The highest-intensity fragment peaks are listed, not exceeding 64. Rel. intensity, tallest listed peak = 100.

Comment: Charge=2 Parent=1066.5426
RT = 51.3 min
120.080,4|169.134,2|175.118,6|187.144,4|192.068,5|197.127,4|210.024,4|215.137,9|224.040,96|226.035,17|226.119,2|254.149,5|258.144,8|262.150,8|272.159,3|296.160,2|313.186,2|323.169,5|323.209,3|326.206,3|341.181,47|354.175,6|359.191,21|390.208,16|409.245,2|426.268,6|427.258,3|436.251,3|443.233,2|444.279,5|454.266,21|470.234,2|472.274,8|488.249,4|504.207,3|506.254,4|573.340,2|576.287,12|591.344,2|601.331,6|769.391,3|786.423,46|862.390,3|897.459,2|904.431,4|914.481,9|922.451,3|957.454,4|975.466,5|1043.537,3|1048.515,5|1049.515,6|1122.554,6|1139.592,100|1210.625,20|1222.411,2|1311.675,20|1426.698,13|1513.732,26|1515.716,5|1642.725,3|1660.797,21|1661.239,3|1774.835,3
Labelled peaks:
F immonium	120.080
y1	175.118
internal-LT-CO	187.144
internal-LT-H2O	197.127
internal-LT	215.137
internal-PQ	226.119
internal-GLT-H2O	254.149
b3	258.144
y2	262.150
internal-GLT	272.159
b4-H2O	341.181
internal-PQQ	354.175
b4	359.191
y3	390.208
a5	444.279
b5-H2O	454.266
b5	472.274
y4	576.287
b6-H2O	601.331
y6-NH3	769.391
y6	786.423
y7-NH3	897.459
b9-H2O	904.431
y7	914.481
b9	922.451
b10-H2O	975.466
y9-NH3	1122.554
y9	1139.592
y10	1210.625
y11	1311.675
y12	1426.698
y13	1513.732
y14	1660.797
Ranked matches:
#1 SGLTIFSDTAPQQPLWQSR [0.99]
Explained intensity: 69%
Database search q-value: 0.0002
Order taken from the database: S1-L3, P11-Q12, P14-L15

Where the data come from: For digestion, trypsin was used. Instrument = Q Exactive HF.